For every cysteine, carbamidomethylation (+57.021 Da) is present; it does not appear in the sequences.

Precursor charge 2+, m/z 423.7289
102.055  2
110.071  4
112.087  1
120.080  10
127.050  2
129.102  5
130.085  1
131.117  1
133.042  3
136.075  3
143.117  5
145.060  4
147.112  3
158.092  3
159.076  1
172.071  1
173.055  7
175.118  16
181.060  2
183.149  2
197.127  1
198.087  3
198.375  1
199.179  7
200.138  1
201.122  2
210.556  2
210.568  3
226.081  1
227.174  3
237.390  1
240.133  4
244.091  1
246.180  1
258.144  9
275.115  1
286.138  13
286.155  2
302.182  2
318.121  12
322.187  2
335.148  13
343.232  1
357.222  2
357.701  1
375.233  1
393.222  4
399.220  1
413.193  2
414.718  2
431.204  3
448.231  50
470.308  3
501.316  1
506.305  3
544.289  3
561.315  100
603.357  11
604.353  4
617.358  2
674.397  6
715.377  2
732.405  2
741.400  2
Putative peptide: DGIILCR
Confidence in the match: 0.98
Other possibilities: -
Modifications: only the fixed ones
Chemical formula: C35H63N11O11S
Bonds covered: 5 of 6
Fragment ions: 112.087 [immonium R-NH3], 133.042 [immonium C(cam)], 145.060 [a2], 158.092 [y1-NH3], 173.055 [b2], 175.118 [y1], 199.179 [internal-II-CO], 227.174 [internal-II], 258.144 [a3], 286.138 [b3], 318.121 [y2-NH3], 335.148 [y2], 357.701 [y6-NH3++], 399.220 [b4], 414.718 [p-H2O++], 431.204 [y3-NH3], 448.231 [y3], 544.289 [y4-NH3], 561.315 [y4], 674.397 [y5]

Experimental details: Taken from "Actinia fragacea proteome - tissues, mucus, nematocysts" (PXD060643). Biological source: Actinia fragacea. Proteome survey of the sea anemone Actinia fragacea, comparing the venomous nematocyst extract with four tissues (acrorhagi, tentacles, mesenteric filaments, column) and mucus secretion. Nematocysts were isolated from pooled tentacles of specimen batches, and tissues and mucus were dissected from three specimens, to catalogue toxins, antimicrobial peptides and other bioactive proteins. Conditions of this sample: extract: SDT buffer protein extract, trypsin digest. enzyme=trypsin. Instrument of acquisition: Q Exactive HF.